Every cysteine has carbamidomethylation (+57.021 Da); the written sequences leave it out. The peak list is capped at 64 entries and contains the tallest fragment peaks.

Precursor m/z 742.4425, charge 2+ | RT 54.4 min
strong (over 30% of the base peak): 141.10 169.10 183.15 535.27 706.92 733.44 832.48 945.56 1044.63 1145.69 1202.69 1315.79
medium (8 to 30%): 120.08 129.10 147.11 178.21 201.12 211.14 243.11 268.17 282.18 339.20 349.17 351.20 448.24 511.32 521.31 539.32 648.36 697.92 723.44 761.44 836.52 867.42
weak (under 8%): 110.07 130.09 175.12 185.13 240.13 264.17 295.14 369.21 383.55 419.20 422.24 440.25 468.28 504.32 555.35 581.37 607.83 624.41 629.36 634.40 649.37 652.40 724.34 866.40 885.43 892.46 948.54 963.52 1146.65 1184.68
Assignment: APLGTVIALISVSDK (very strong, 99%)
Mods: none
Chemical formula: C67H118N16O21
Cleavages seen: 13 of 14
Observed mass: 1482.870 Da
Order not fixed by the main ion series: S13-D14
Fragment ions: [(945.56, "y9"), (1202.69, "y12"), (832.48, "y8"), (169.10, "b2"), (1044.63, "y10"), (706.92, "y14(2+)"), (1315.79, "y13"), (141.10, "a2"), (535.27, "y5"), (733.44, "prec-18(2+)"), (183.15, "int. PL-28"), (761.44, "y7"), (648.36, "y6"), (349.17, "y3"), (539.32, "b6"), (521.31, "b6-18"), (211.14, "int. PL"), (697.92, "y14-18(2+)"), (339.20, "b4"), (836.52, "b9"), (268.17, "int. PLG"), (282.18, "b3"), (723.44, "b8"), (448.24, "y4"), (147.11, "y1"), (201.12, "int. TV"), (129.10, "y1-18"), (511.32, "a6"), (468.28, "int. PLGTV"), (440.25, "b5"), (422.24, "b5-18"), (652.40, "b7"), (649.37, "y6+i"), (264.17, "b3-18"), (369.21, "int. PLGT"), (581.37, "int. PLGTVI"), (624.41, "a7"), (185.13, "int. IA"), (130.09, "y1-17")]

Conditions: Experimental condition: run type: standard; material: synthetic tryptic peptide pool. The instrument was Orbitrap Fusion ETD, and the fragmentation method was HCD. Sample: chemically synthesised peptides.